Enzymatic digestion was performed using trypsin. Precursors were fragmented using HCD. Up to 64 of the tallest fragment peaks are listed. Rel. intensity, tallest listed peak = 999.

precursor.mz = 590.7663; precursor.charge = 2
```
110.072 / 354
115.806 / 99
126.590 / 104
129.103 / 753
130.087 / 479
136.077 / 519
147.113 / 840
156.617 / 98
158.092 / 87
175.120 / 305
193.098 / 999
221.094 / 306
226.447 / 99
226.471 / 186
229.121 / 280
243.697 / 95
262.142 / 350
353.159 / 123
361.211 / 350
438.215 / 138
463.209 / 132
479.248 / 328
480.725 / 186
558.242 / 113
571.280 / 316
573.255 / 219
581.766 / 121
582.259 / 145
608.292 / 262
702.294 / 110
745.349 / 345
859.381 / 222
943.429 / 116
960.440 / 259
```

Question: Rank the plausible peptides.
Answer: GYTNHESSGTK
Confidence: 99%

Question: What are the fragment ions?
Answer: {"y1": 147.113, "y5": 479.248, "y6": 608.292, "y7": 745.349, "y9": 960.440, "y9^2": 480.725, "b2": 221.094, "b6": 702.294, "y1-18": 129.103, "y1-17": 130.087, "a2": 193.098, "parent-18^2": 581.766, "parent-17^2": 582.259, "int TNH": 353.159, "immonium H": 110.072, "immonium Y": 136.077}

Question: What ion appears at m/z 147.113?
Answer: m/z 147.113: y1, the last residue (K), charge 1+.